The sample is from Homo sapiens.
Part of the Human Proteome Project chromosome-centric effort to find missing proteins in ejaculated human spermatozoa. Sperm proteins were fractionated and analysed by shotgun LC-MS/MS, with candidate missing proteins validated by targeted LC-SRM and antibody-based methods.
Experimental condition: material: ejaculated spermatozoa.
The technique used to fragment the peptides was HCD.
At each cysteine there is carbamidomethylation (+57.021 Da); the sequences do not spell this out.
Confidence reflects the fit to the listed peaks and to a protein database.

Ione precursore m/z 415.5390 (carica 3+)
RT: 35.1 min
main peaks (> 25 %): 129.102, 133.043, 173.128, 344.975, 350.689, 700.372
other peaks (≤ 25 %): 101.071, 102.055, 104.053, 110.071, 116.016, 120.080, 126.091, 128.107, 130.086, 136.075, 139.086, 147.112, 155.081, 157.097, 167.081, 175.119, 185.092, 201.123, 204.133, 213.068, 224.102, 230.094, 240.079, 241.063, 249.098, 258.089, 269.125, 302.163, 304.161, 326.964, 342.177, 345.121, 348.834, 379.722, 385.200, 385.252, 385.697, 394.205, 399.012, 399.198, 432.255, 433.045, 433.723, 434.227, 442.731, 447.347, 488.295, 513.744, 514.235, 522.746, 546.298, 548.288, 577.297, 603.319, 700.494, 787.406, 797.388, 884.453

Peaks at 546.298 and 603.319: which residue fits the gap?
The distance between the peaks is 57.021, which fits the residue mass of glycine (G), 57.021.

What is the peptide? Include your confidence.
SICPSPGNKER [99%]

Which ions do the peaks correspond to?
175.119	y1
304.161	y2
432.255	y3
546.298	y4
603.319	y5
302.163	y5^2
700.372	y6
350.689	y6^2
787.406	y7
394.205	y7^2
884.453	y8
442.731	y8^2
522.746	y9^2
348.834	y9^3
201.123	b2
342.177	y6-NH3^2
385.200	y7-H2O^2
385.697	y7-NH3^2
433.723	y8-H2O^2
513.744	y9-H2O^2
514.235	y9-NH3^2
173.128	a2
155.081	internal PG
157.097	internal PS-CO
167.081	internal PS-H2O
185.092	internal PS
230.094	internal CP-CO
258.089	internal CP
269.125	internal PGN
345.121	internal CPS
102.055	E immonium
133.043	C(cam) immonium